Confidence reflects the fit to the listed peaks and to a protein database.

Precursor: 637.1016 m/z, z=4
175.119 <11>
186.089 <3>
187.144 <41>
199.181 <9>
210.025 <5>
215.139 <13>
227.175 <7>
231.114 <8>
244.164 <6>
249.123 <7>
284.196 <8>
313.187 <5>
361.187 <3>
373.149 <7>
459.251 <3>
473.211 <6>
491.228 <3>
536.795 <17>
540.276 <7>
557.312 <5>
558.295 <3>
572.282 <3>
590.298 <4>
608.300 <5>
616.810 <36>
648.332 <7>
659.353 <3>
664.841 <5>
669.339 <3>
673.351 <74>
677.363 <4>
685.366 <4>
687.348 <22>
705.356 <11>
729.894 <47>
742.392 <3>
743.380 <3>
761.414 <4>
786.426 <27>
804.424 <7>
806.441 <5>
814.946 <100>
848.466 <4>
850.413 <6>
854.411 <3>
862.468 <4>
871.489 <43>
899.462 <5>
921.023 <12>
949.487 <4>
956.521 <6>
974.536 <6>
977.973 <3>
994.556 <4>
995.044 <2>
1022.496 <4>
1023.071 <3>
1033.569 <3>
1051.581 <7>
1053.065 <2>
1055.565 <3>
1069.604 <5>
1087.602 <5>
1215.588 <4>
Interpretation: TLTGAGGFVLGLIIC[Carbamidomethyl]GVGIFMHRR
Confidence: 99%
Modifications: carbamidomethylation on C15 | Formula: C115H189N33O28S2 | Error: -1.9 ppm | Matched intensity: 77% | Protein: HLA class II histocompatibility antigen, DP beta 1 chain (HLA-DPB1, P04440) | Protein positions: 226-249 | Species: Homo sapiens | Observed mass: 2544.377 Da
Marked peaks: y1 175.119 | GAG internal 186.089 | a2 187.144 | LI-CO internal 199.181 | b2 215.139 | LI internal 227.175 | LGL internal 284.196 | GGFV internal 361.187 | y9++ 536.795 | b7-H2O 540.276 | y10-NH3++ 608.300 | y10++ 616.810 | y11-NH3++ 664.841 | y11++ 673.351 | a8 677.363 | b8-H2O 687.348 | b8 705.356 | y12++ 729.894 | b9 804.424 | y14-NH3++ 806.441 | y14++ 814.946 | y15++ 871.489 | y7-NH3 899.462 | y16++ 921.023 | b11-H2O 956.521 | b11 974.536 | y17++ 994.556 | y18++ 1023.071 | y19++ 1051.581 | y9-NH3 1055.565 | b12-H2O 1069.604 | y10-NH3 1215.588

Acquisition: Source organism: Homo sapiens. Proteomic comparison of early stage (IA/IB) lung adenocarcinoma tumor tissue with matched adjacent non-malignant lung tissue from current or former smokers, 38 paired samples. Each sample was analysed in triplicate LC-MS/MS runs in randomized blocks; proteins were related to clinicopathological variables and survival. Sample conditions: material: lung tissue; clinical group: lung adenocarcinoma tumor; method: nanoLC-MS/MS, Q Exactive Plus, data-dependent, label-free. Digested with trypsin. The technique used to fragment the peptides was HCD.